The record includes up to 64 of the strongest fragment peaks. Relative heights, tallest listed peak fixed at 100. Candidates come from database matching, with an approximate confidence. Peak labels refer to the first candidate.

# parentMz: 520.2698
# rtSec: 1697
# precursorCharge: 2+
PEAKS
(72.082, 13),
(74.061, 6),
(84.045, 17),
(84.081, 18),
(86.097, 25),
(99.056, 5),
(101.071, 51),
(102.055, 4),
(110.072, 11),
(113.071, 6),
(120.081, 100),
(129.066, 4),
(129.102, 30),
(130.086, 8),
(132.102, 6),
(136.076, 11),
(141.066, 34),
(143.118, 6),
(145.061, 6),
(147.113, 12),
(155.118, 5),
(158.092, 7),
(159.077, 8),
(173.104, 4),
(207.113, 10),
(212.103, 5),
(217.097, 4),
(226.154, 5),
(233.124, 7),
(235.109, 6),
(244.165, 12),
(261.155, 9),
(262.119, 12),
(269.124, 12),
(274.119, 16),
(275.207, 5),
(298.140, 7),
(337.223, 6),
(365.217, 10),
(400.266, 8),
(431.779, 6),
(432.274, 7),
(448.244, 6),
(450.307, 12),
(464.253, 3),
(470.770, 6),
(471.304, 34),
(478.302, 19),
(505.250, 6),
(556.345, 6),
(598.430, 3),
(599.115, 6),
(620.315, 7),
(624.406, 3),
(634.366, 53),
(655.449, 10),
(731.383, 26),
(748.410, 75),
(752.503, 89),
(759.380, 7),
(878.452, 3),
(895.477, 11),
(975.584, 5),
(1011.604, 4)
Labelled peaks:
ion	m/z
y1	147.113
y2	244.165
y3	400.266
y4	471.304
y5	634.366
y6	748.410
y7	895.477
y7^2+	448.244
b2	145.061
y1-H2O	129.102
y1-NH3	130.086
y2-H2O	226.154
y6-NH3	731.383
y7-NH3	878.452
b3-H2O	274.119
int SF-CO	207.113
int SF-H2O	217.097
int SF	235.109
int FN	262.119
int NYAR	505.250
Imm-K-NH3	84.081
Imm-F	120.081
Imm-Y	136.076
Peptide: GSFNYARPK 0.99
Elemental formula: C47H70N14O13; Cleavages seen: 7 of 8; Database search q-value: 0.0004

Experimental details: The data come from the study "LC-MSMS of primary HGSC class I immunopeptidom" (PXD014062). Species sampled: Homo sapiens. Sample details: material: ovarian tumor tissue; clinical group: high-grade serous ovarian carcinoma; extract: MHC class I immunoprecipitated peptides (W6/32). Data were acquired on peptides that had not been treated with a protease. The experiment used Q Exactive HF as its mass spectrometer.